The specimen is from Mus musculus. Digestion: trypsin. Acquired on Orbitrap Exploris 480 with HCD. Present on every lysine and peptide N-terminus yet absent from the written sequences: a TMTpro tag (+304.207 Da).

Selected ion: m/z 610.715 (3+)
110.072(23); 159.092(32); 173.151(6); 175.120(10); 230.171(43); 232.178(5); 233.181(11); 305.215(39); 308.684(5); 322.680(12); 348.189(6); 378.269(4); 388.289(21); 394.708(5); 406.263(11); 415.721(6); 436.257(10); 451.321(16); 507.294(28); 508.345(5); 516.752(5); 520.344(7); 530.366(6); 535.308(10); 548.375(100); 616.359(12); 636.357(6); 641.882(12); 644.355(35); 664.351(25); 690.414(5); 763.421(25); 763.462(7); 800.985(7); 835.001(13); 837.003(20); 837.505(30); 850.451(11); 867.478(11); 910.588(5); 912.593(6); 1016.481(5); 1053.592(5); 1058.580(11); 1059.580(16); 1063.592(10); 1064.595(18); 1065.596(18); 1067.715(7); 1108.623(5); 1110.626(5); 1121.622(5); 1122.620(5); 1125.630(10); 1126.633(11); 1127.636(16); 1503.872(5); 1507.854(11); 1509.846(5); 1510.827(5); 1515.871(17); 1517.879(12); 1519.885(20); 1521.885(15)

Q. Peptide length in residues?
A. The peptide is 8 residues long.

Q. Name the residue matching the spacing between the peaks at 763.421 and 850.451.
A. That is a gap of 87.030, so it matches serine (S) (residue mass 87.032).

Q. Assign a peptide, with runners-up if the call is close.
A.
  TEEVSKPK (99%)

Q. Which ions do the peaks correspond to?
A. 305.215 is tag ion; 378.269 is a1; 406.263 is b1; 451.321 is y1; 530.366 is y2-H2O; 535.308 is b2; 548.375 is y2; 636.357 is a3; 641.882 is b6 2+; 664.351 is b3; 690.414 is b7 2+; 763.421 is b4; 850.451 is b5; 1067.715 is y4

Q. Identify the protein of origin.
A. Calpastatin (Cast, P51125), residues 773 to 780.

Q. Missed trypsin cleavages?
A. Zero missed sites.